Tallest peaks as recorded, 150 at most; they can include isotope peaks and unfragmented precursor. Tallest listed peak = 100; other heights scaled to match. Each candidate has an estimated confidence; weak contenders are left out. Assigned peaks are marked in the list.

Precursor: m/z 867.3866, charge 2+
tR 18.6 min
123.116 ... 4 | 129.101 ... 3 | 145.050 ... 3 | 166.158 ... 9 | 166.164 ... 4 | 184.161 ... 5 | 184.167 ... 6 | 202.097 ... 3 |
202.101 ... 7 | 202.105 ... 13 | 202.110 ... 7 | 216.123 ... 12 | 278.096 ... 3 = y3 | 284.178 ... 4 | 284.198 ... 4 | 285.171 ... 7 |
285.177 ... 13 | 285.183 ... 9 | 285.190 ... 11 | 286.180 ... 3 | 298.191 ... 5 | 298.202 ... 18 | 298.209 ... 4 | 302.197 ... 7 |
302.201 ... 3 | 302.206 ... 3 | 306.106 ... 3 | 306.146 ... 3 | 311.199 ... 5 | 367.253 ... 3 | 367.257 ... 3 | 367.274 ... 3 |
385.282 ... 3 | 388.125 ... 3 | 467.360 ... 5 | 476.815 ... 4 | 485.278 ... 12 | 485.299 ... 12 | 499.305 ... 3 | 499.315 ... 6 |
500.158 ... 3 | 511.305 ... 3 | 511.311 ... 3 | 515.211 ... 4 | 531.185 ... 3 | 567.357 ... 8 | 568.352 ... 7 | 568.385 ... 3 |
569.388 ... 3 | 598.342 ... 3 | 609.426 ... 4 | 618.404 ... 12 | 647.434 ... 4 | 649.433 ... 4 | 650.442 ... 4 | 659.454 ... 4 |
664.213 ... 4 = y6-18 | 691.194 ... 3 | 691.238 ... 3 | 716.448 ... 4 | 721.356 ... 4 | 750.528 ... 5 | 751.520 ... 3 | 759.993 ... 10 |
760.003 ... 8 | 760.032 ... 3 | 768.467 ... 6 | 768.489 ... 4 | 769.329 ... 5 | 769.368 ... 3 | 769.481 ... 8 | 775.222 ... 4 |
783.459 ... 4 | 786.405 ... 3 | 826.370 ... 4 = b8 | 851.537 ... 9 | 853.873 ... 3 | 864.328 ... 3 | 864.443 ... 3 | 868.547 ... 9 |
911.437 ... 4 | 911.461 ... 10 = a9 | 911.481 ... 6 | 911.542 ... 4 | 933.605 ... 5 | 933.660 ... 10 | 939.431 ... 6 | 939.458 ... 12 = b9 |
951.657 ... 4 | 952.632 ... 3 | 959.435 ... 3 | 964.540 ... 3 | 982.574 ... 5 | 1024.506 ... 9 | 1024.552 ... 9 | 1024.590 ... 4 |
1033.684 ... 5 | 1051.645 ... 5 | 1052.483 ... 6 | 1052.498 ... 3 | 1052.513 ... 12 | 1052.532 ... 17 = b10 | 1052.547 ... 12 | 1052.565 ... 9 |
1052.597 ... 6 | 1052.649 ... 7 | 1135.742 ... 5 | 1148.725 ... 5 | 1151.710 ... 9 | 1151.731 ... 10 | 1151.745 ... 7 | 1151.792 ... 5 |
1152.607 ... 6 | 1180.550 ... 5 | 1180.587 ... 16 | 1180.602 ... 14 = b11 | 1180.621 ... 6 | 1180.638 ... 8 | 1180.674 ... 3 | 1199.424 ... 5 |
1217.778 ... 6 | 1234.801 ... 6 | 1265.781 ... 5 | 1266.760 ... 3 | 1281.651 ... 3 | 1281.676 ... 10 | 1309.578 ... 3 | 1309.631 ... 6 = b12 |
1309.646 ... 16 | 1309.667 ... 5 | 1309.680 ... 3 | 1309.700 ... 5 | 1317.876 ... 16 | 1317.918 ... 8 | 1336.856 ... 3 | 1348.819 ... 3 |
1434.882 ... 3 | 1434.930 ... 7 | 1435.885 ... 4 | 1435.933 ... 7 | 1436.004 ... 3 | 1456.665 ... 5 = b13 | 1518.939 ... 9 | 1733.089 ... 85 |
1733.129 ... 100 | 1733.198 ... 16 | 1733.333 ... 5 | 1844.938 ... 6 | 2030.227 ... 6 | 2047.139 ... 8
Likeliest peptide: (pyro)-QTESPSRGLIQEM(ox)SGD - 90%
Modified residues: cyclisation to pyroglutamate on the N-terminus and oxidation on M13
Molecular formula: C69H112N20O30S
Monoisotopic mass: 1732.7574 Da
Precursor mass error: +0.7 ppm
Intensity explained: 7%
Bonds covered: 6 of 15
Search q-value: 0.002
From protein: Semaphorin-4D (SEMA4D, Q92854)
Location: 534-549
Species: Homo sapiens
Measured neutral mass: 1732.759 Da
Residues whose order the peaks leave open: Q1-G8, S14-D16

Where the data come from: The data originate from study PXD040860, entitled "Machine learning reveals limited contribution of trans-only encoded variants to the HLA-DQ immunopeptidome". organism=Homo sapiens. Sample conditions: run type: fraction series; strain: IHW09043; material: HLA-homozygous B lymphoblastoid cells; medium: RPMI with 15% fetal bovine serum and sodium pyruvate; extract: HLA-DQ-bound peptides (SPVL3 antibody affinity eluate); fraction: RP-HPLC fraction 22. The peptides were analyzed without enzymatic digestion. The measurements were made on TripleTOF 5600.